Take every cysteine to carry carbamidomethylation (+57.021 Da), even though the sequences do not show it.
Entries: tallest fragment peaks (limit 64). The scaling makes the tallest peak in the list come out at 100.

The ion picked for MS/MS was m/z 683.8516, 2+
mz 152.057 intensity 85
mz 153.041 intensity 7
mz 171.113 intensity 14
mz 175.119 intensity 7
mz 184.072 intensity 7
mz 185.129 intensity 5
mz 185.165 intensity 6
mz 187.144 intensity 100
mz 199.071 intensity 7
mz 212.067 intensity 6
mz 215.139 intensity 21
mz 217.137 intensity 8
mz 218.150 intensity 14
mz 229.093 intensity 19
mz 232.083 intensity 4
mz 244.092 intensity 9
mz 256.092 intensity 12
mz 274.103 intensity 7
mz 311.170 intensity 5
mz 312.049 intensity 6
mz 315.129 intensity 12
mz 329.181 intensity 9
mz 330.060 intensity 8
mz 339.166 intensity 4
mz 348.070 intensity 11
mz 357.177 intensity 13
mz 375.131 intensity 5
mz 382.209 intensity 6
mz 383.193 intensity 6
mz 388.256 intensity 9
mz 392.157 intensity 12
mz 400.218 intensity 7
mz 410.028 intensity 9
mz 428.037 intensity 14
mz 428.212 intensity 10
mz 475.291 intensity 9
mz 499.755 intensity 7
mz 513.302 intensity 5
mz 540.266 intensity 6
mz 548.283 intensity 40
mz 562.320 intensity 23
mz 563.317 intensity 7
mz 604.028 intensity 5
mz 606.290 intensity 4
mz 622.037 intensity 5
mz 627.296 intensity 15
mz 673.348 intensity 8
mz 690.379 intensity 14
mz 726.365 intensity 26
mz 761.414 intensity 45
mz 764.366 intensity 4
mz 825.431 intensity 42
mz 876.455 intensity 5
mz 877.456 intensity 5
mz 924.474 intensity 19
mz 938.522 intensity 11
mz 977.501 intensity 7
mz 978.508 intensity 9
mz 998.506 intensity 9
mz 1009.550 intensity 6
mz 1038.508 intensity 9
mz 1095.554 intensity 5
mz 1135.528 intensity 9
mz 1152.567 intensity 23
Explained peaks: 218.150 -> y(2), 388.256 -> y(4), 475.291 -> y(5), 562.320 -> y(6), 690.379 -> y(7), 761.414 -> y(8), 924.474 -> y(9), 1038.508 -> y(10), 1152.567 -> y(11), 215.139 -> b(2), 329.181 -> b(3), 606.290 -> b(5), 673.348 -> y(7)-NH3, 1135.528 -> y(11)-NH3, 311.170 -> b(3)-H2O, 187.144 -> a(2), 392.157 -> internal NNY
Possible sequences:
1. TINNYAQSSGIAK (confident)
Calculated monoisotopic mass: 1365.6888 Da | Mass error: -0.1 ppm | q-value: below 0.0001 | Protein: DNA gyrase subunit B (gyrB, Q5LWU8) | Residues: 300-312 | Taxon: Ruegeria pomeroyi
Probably co-isolated: LGADAIVVSNHGGR, charge 2, m/z 683.37; its peaks: 171.113 -> b(2), 175.119 -> y(1), 357.177 -> b(4), 428.212 -> b(5), 540.266 -> y(5), 627.296 -> y(6), 726.365 -> y(7), 825.431 -> y(8), 938.522 -> y(9), 1009.550 -> y(10)

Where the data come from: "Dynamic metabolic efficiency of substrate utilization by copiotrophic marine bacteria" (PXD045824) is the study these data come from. Species listed for the study: Alteromonas macleodii and Ruegeria pomeroyi DSS-3. Recorded for this sample: strain: DSS-3; material: cells; medium: glucose + acetate. Protease: trypsin. Instrument: Orbitrap Fusion.